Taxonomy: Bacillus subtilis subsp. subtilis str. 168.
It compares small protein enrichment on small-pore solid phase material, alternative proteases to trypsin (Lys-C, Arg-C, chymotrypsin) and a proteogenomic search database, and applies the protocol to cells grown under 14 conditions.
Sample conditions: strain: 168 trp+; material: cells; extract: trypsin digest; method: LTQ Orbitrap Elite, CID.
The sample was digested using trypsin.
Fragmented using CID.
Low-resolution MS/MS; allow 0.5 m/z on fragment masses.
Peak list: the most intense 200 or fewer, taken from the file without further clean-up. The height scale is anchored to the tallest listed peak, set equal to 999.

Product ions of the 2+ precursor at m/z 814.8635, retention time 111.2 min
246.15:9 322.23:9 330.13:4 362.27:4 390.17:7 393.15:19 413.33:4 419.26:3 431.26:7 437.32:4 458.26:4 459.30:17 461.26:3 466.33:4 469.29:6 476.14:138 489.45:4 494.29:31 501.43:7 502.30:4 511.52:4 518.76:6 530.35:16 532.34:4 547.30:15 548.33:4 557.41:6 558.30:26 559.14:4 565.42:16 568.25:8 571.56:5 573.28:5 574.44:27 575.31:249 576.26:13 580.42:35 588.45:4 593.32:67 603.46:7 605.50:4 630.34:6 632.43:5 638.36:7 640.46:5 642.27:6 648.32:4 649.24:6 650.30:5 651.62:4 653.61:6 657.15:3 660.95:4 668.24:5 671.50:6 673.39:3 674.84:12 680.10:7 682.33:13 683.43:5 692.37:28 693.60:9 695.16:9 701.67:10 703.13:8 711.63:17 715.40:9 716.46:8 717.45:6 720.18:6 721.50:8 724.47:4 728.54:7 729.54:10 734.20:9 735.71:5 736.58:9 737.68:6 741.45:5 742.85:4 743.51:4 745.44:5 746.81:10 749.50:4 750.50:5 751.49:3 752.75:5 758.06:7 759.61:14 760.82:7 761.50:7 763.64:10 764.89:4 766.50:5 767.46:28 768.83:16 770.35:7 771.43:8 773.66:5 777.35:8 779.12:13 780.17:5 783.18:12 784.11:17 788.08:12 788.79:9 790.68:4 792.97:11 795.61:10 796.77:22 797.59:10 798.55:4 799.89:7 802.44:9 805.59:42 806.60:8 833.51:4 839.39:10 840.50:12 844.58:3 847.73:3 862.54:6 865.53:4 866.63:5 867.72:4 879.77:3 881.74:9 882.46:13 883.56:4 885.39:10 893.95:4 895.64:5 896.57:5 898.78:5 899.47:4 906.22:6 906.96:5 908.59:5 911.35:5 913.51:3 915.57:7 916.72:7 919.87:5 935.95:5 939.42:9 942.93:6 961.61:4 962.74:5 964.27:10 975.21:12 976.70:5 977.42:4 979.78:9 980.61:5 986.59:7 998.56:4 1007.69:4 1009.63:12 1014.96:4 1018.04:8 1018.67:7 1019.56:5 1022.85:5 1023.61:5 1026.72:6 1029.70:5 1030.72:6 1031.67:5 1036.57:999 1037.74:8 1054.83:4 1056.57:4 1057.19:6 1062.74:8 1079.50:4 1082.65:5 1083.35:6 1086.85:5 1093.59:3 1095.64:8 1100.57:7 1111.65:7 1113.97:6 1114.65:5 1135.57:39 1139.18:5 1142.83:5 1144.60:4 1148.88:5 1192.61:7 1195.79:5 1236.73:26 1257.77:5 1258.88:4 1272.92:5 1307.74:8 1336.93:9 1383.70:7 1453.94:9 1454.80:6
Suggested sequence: [+57.0215]-GMFTVPGDGC[+57.0215]IDFR
P(correct): 35%
Alternative assignments: something unlisted (65%)
Neutral mass: 1627.712 Da
Labelled peaks:
b4-H2O	476.14
b4	494.29
b5-H2O	575.31
b5-H2O isotope	576.26
b5	593.32
y6	767.46
y9	1036.57
y9 isotope	1037.74
y10	1135.57
y11	1236.73